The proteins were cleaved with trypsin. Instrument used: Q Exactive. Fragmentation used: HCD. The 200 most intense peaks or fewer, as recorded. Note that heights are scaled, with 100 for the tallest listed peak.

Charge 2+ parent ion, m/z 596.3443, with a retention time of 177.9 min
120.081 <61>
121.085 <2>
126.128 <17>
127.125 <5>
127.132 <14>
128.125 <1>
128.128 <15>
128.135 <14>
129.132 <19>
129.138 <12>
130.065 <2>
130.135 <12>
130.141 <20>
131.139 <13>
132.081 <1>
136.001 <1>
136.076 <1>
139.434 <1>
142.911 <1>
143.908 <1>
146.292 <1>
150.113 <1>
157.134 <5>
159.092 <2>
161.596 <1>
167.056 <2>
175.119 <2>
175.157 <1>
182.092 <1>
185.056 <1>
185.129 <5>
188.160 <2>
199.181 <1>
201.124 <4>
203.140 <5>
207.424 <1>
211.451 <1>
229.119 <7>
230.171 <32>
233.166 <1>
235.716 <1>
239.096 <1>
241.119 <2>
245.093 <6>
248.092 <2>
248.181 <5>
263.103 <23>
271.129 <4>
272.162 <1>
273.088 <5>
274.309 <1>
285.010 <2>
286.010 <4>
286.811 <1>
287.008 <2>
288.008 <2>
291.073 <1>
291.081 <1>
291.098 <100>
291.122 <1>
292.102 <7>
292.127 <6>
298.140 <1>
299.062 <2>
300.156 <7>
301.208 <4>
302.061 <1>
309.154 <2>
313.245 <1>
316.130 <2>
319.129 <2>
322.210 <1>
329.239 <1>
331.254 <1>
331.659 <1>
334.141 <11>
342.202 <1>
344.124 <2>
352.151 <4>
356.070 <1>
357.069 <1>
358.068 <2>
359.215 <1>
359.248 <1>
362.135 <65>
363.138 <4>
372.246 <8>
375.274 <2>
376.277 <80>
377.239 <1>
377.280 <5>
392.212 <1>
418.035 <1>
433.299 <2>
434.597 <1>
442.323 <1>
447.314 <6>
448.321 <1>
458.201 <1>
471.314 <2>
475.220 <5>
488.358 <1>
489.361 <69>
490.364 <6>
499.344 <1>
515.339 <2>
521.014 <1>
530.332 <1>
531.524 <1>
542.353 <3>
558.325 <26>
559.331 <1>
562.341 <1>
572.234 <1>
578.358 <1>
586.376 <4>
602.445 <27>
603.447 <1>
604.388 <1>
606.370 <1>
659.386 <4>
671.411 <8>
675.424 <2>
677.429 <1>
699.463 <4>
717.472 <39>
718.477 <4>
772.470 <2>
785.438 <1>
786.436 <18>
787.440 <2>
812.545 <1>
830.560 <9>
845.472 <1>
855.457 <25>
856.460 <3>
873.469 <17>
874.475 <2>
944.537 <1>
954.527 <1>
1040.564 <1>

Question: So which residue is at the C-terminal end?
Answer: Lysine [K].

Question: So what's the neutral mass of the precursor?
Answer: 1190.674 Da [(m/z − 1.00728) × 2].

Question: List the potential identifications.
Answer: [Acetyl]-MSTLLDIK[TMT6plex]
Assignment confidence: probable

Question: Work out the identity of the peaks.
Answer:
376.277,y1
489.361,y2
362.135,b3
717.472,y4
230.171,whole tag
130.141,reporter ion
129.132,reporter ion
126.128,reporter ion
128.128,reporter ion
127.132,reporter ion
128.135,reporter ion
131.139,reporter ion
130.135,reporter ion
129.138,reporter ion
334.141,a3
830.560,y5
490.364,y2 M+1
377.280,y1 M+1
127.125,reporter ion
475.220,b4
363.138,b3 M+1
699.463,y4-H2O
718.477,y4 M+1
586.376,y3-H2O
344.124,b3-H2O
812.545,y5-H2O
604.388,y3
342.202,int LLD
359.248,y1-NH3
128.125,reporter ion

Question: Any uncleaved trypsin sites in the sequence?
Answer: None.

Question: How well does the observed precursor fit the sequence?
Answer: The error is -3.6 ppm relative to the theoretical m/z of 596.3465.

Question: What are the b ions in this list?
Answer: b3 and b4.